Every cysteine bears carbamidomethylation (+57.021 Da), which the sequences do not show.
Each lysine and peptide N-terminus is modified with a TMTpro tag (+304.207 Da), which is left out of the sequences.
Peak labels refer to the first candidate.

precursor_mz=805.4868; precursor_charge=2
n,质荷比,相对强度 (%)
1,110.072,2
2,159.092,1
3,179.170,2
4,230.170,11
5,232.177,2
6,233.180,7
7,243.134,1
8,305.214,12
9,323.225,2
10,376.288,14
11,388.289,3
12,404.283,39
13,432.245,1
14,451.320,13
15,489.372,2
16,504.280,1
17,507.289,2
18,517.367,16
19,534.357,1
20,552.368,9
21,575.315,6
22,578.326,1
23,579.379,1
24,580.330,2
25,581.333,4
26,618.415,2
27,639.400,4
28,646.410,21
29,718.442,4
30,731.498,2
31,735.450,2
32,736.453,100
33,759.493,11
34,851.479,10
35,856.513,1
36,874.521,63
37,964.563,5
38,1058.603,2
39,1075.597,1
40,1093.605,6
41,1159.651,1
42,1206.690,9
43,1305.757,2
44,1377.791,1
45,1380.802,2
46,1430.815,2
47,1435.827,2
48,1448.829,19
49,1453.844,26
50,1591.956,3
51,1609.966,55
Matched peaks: IE internal at 243.134; tag ion at 305.214; a1 at 376.288; b1 at 404.283; y1 at 451.320; a2 at 489.372; b2 at 517.367; y2-H2O at 534.357; y2 at 552.368; a3 at 618.415; y3 at 639.400; b3 at 646.410; y4-H2O at 718.442; a4 at 731.498; y4 at 736.453; b4 at 759.493; y5 at 851.479; b5-H2O at 856.513; b5 at 874.521; y6 at 964.563; b7 at 1058.603; y7-H2O at 1075.597; y7 at 1093.605; b8 at 1159.651; y8 at 1206.690; precursor at 1609.966
Putative peptide: VIELDPSTK 99%
Precursor error: +0.4 ppm
Share of listed intensity explained: 79%
Backbone bonds with an ion: 8 of 8
From protein: Complement C3 (C3, A0A9F2KVZ1)
Residues: 934-942
Species: Python bivittatus

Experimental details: In terms of species, the sample is from Python bivittatus. Experimental condition: material: heart ventricle tissue; mixed: pooled feeding timepoints (TMT multiplex). The peptides result from digestion with trypsin. The instrument used was Q Exactive HF-X. Fragment m/z values are singly charged equivalents where a charge could be assigned, and as recorded otherwise.